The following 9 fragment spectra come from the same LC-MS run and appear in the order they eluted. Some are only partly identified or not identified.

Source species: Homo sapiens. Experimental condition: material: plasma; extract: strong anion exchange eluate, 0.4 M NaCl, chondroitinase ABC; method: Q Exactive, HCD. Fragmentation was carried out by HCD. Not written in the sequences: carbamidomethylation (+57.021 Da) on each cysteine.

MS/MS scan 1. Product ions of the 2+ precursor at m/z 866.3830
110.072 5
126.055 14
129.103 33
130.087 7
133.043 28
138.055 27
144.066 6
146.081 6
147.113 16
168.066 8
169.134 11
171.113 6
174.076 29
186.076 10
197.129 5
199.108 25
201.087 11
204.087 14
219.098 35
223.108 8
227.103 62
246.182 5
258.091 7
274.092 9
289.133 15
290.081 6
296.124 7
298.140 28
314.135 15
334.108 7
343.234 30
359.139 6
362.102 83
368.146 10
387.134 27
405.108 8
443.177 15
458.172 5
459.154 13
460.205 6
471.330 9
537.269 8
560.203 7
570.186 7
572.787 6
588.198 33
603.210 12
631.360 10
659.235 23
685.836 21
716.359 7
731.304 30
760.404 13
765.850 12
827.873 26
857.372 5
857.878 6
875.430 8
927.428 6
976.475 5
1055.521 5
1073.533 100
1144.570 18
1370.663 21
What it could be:
- (carb)-GTCPEAPTDECKPVK (very likely)
Modified residues: carbamylation on the N-terminus; Matched intensity: 48%; Neutral mass: 1730.751 Da
Peak assignments: y9 = 1073.53 | y1-H2O = 129.10 | PTDECK internal = 731.30 | y3 = 343.23 | imm C(cam) = 133.04 | PEA internal = 298.14 | CPE internal = 387.13 | y12²⁺ = 685.84 | y12 = 1370.66 | y10 = 1144.57 | y1 = 147.11 | PTDE internal = 443.18 | PTD internal = 314.14 | y6 = 760.40 | y13²⁺ = 765.85 | PTDEC internal = 603.21 | y5 = 631.36 | y4 = 471.33 | y9²⁺ = 537.27 | DEC internal = 405.11 | y7 = 875.43 | y1-NH3 = 130.09 | PTD-H2O internal = 296.12 | precursor-NH3²⁺ = 857.88 | y10²⁺ = 572.79 | TCP internal = 359.14 | y8 = 976.48 | y2 = 246.18 | y9-H2O = 1055.52 | CPEA internal = 458.17

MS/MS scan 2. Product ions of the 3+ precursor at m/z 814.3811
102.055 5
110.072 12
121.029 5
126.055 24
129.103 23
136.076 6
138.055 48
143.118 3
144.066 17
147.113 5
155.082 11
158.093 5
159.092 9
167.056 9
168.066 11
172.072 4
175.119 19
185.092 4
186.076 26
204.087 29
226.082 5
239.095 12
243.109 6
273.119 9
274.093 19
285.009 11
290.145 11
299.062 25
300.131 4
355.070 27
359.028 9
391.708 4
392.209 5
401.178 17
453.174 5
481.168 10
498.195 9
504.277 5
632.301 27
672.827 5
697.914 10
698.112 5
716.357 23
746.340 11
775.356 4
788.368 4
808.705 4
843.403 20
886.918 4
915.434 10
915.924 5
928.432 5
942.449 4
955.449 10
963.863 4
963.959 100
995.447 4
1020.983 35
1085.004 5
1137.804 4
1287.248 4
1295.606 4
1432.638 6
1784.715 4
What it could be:
- TGNQNPGSPRPGSTGTWNPGSSER (very likely)
Modified residues: none; Matched intensity: 39%; Neutral mass: 2440.121 Da
Peak assignments: y19²⁺ = 963.96 | y20²⁺ = 1020.98 | y6 = 632.30 | y16²⁺ = 843.40 | y1 = 175.12 | b4 = 401.18 | y7 = 746.34 | y19-NH3²⁺ = 955.45 | y18²⁺ = 915.43 | b5-NH3 = 498.20 | b3 = 273.12 | imm W = 159.09 | y14 = 1432.64 | y21²⁺ = 1085.00 | y1-NH3 = 158.09 | imm E = 102.06 | y17²⁺ = 886.92 | precursor-NH3³⁺ = 808.71 | GNQ internal = 300.13

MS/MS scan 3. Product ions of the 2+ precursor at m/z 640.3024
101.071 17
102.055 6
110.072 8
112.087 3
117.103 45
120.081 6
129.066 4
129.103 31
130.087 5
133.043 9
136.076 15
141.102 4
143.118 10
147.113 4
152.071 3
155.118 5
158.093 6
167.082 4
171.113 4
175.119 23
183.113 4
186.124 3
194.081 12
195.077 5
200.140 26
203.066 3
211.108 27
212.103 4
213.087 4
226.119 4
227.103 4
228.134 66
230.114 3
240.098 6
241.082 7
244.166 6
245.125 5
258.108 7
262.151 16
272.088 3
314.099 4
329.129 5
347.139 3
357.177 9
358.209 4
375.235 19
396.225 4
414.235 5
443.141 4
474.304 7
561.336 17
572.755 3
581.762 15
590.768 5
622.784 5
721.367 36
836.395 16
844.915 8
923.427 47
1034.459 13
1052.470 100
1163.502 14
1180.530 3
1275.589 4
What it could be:
- VQESDCSVLSR (near certain)
Modified residues: only the fixed ones; Matched intensity: 69%; Neutral mass: 1278.590 Da
Peak assignments: y9 = 1052.47 | b2 = 228.13 | y8 = 923.43 | y6 = 721.37 | b2-NH3 = 211.11 | a2 = 200.14 | y1 = 175.12 | y3 = 375.24 | imm Q = 101.07 | y5 = 561.34 | y2 = 262.15 | y7 = 836.40 | y10-H2O²⁺ = 581.76 | y10-NH3 = 1163.50 | y9-H2O = 1034.46 | b3 = 357.18 | imm C(cam) = 133.04 | QE internal = 258.11 | y4 = 474.30 | imm E = 102.06 | QE-H2O internal = 240.10 | y1-NH3 = 158.09 | y2-NH3 = 245.13 | y10²⁺ = 590.77 | CSV-H2O internal = 329.13 | y3-NH3 = 358.21 | imm R-NH3 = 112.09 | SD internal = 203.07 | CSV internal = 347.14 | y10 = 1180.53 | QE-CO internal = 230.11

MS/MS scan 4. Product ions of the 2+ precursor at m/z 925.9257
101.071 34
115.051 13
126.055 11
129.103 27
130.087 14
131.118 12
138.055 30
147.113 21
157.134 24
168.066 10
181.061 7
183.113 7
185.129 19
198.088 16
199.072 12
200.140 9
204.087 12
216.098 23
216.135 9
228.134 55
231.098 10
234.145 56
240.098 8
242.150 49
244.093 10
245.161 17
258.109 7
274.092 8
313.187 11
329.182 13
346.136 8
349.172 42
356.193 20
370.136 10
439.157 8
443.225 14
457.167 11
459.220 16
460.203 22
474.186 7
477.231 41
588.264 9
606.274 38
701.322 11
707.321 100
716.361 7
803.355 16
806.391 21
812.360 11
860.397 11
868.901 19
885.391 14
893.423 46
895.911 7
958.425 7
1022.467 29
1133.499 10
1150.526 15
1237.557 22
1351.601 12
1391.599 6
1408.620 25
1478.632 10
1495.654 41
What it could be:
- (carb)-ALQSGNSQESVTEQDSK (near certain)
Modified residues: carbamylation on the N-terminus; Matched intensity: 80%; Neutral mass: 1849.837 Da
Peak assignments: y6 = 707.32 | y2 = 234.15 | b2 = 228.13 | LQ internal = 242.15 | y8 = 893.42 | y3 = 349.17 | y14 = 1495.65 | y4 = 477.23 | y5 = 606.27 | imm Q = 101.07 | y9 = 1022.47 | y1-H2O = 129.10 | y13 = 1408.62 | QS internal = 216.10 | y11 = 1237.56 | y4-NH3 = 460.20 | y7 = 806.39 | y1 = 147.11 | b3 = 356.19 | y16²⁺ = 868.90 | y15-H2O²⁺ = 803.36 | y4-H2O = 459.22 | QS-H2O internal = 198.09 | y10 = 1150.53 | y1-NH3 = 130.09 | b4 = 443.23 | LQS internal = 329.18 | b1 = 115.05 | y12 = 1351.60 | b7 = 701.32 | y15²⁺ = 812.36 | y14-NH3 = 1478.63 | TE internal = 231.10 | y10-NH3 = 1133.50 | QD internal = 244.09 | y5-H2O = 588.26 | a2 = 200.14 | y2-H2O = 216.14 | SGNS internal = 346.14 | QE-H2O internal = 240.10 | b9 = 958.43 | TEQD internal = 474.19 | QE internal = 258.11 | y13-NH3 = 1391.60

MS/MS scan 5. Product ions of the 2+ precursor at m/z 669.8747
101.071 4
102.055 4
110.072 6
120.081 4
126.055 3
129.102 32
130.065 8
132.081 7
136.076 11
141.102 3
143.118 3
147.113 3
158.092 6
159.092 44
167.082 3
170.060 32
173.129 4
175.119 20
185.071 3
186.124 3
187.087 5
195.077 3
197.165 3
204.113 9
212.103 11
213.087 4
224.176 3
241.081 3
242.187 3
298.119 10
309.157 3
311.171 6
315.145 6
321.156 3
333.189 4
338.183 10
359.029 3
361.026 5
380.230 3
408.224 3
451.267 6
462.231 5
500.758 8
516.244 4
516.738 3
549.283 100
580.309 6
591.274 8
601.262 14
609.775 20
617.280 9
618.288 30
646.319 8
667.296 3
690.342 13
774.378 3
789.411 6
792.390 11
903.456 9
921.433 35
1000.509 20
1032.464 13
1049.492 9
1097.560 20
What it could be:
- KLPPNVVEESAR (near certain)
Modified residues: none; Matched intensity: 36%; Neutral mass: 1337.735 Da
Peak assignments: y10²⁺ = 549.28 | y1 = 175.12 | y9 = 1000.51 | y10 = 1097.56 | y6 = 690.34 | y8 = 903.46 | y5 = 591.27 | y9²⁺ = 500.76 | PNV internal = 311.17 | y1-NH3 = 158.09 | y7 = 789.41 | y4 = 462.23 | imm E = 102.06 | y3 = 333.19 | PPN internal = 309.16 | PPNV internal = 408.22 | b2 = 242.19 | b2-H2O = 224.18

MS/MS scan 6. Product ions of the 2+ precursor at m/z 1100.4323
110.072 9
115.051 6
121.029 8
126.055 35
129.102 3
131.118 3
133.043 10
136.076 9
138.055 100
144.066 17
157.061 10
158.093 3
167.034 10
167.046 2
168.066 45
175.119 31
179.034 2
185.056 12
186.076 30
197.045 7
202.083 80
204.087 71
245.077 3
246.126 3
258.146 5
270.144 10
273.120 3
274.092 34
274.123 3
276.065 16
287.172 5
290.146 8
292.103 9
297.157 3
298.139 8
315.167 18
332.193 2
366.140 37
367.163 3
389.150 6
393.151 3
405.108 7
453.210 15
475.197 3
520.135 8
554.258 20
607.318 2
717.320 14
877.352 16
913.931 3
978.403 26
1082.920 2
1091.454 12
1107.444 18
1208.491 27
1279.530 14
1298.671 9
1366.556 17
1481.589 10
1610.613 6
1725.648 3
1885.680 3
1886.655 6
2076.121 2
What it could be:
- SNICDEDSATETCYTYDR (near certain)
Modified residues: only the fixed ones; Matched intensity: 46%; Neutral mass: 2198.850 Da
Peak assignments: b2 = 202.08 | y1 = 175.12 | y9 = 1208.49 | y7 = 978.40 | y4 = 554.26 | y8 = 1107.44 | b3 = 315.17 | y11 = 1366.56 | y6 = 877.35 | CD internal = 276.07 | y3 = 453.21 | y5 = 717.32 | y10 = 1279.53 | b2-NH3 = 185.06 | imm C(cam) = 133.04 | y12 = 1481.59 | imm Y = 136.08 | CDED internal = 520.14 | b3-NH3 = 298.14 | y2 = 290.15 | CDE internal = 405.11 | ICD internal = 389.15 | a3 = 287.17 | b4 = 475.20 | y14 = 1725.65 | b3-H2O = 297.16 | y15 = 1885.68 | IC-CO internal = 246.13 | y1-NH3 = 158.09 | IC internal = 274.12 | DE internal = 245.08 | y2-NH3 = 273.12

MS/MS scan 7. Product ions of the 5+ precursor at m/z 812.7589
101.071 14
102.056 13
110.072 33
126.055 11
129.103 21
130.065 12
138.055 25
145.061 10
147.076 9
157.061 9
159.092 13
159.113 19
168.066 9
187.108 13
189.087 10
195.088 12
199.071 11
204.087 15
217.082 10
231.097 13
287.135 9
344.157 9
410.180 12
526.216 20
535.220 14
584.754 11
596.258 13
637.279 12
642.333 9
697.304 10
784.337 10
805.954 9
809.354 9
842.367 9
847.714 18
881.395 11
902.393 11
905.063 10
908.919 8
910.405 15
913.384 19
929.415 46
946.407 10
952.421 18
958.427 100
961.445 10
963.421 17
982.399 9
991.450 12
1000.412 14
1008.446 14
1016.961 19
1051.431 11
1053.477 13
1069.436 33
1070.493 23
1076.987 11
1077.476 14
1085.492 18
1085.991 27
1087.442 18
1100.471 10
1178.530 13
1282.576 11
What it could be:
- GSAGHWTSESSVSGSTGQWHSESGSFRPDSPGSGNARPNN selected as M+1 (likely)
- GSAGHWTSESSVSGSTGQ(deam)WHSESGSFRPDSPGSGNARPNN (long shot)
Deamidation and a 13C precursor both add about 1 Da.
Neutral mass: 4058.758 Da (M+1 peak)
Peak assignments (best match): y28³⁺ = 958.43 | y27³⁺ = 929.42 | b11-H2O = 1069.44 | imm H = 110.07 | y21²⁺ iso1 = 1085.99 | y11 = 1070.49 | y20²⁺ = 1016.96 | SV-CO internal = 159.11 | b9 = 913.38 | y21²⁺ = 1085.49 | y24³⁺ = 847.71 | b11 = 1087.44 | y26³⁺ = 910.41 | b10 = 1000.41 | b11-H2O²⁺ = 535.22 | y20-NH3²⁺ = 1008.45 | imm Q = 101.07 | b32³⁺ = 1077.48 | imm W = 159.09 | y11-NH3 = 1053.48 | SV internal = 187.11 | b6 = 596.26 | y22²⁺ = 1178.53 | imm E = 102.06 | GH internal = 195.09 | y29³⁺ = 991.45 | b13²⁺ = 637.28 | b5 = 410.18 | SE-H2O internal = 199.07 | y21-NH3²⁺ = 1076.99 | y25³⁺ = 881.40 | y13 = 1282.58 | b12-H2O²⁺ = 584.75 | b7 = 697.30 | b2 = 145.06 | SE internal = 217.08 | TS internal = 189.09 | b8 = 784.34 | b10-H2O = 982.40 | y3 = 344.16 | TGQ internal = 287.14 | y18²⁺ = 908.92

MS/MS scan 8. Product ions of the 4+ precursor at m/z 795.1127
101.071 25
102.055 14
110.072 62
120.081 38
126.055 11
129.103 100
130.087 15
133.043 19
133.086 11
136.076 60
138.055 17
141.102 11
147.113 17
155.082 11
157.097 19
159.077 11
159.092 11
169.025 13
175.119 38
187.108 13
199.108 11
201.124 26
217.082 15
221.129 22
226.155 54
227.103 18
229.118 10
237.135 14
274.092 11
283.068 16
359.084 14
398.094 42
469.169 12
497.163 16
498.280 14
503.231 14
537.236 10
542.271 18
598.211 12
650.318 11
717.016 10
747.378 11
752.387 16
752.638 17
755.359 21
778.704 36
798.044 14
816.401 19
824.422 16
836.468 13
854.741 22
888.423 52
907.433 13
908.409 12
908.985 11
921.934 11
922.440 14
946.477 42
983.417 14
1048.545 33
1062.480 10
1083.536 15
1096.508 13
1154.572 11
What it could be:
- (ac)-SGNDVTDIADDGCPKPPEIAHGYVEHSVR (very likely)
Modified residues: acetylation on the N-terminus; Matched intensity: 34%; Neutral mass: 3176.422 Da
Peak assignments: imm H = 110.07 | imm Y = 136.08 | y24³⁺ = 888.42 | y8 = 946.48 | y1 = 175.12 | y21³⁺ = 778.70 | y23³⁺ = 854.74 | y22³⁺ = 816.40 | imm C(cam) = 133.04 | y9²⁺ = 542.27 | y9 = 1083.54 | y4 = 498.28 | a1 = 102.06 | y13²⁺ = 747.38 | y10 = 1154.57 | a2 = 159.08

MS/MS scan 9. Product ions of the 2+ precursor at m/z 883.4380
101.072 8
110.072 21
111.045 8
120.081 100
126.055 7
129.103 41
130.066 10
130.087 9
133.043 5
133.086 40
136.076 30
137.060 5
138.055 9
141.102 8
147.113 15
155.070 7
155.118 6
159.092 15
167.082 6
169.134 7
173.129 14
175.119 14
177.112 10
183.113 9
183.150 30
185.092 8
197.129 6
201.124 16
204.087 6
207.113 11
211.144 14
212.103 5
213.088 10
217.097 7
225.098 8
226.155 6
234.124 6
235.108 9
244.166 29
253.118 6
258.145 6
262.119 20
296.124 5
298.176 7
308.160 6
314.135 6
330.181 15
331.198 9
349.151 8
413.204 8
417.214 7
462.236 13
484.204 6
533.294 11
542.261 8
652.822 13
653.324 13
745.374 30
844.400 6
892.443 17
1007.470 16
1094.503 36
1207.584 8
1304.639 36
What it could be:
- LSFNPISDFPDTTSPK (near certain)
Modified residues: none; Matched intensity: 70%; Neutral mass: 1764.861 Da
Peak assignments: imm F = 120.08 | y1-H2O = 129.10 | y10 = 1094.50 | y12 = 1304.64 | y7 = 745.37 | PI-CO internal = 183.15 | y2 = 244.17 | FN internal = 262.12 | y8 = 892.44 | y9 = 1007.47 | b2 = 201.12 | y1 = 147.11 | b3-H2O = 330.18 | a2 = 173.13 | PI internal = 211.14 | b4 = 462.24 | y12²⁺ iso1 = 653.32 | y12²⁺ = 652.82 | y5 = 533.29 | SF-CO internal = 207.11 | PD internal = 213.09 | SF internal = 235.11 | y3 = 331.20 | b2-H2O = 183.11 | y1-NH3 = 130.09 | SP internal = 185.09 | PISD internal = 413.20 | b5-NH3 = 542.26 | y11 = 1207.58 | SFN internal = 349.15 | SF-H2O internal = 217.10 | PIS internal = 298.18 | FN-CO internal = 234.12 | y2-H2O = 226.16 | PDT internal = 314.14 | SP-H2O internal = 167.08 | NP internal = 212.10 | PDT-H2O internal = 296.12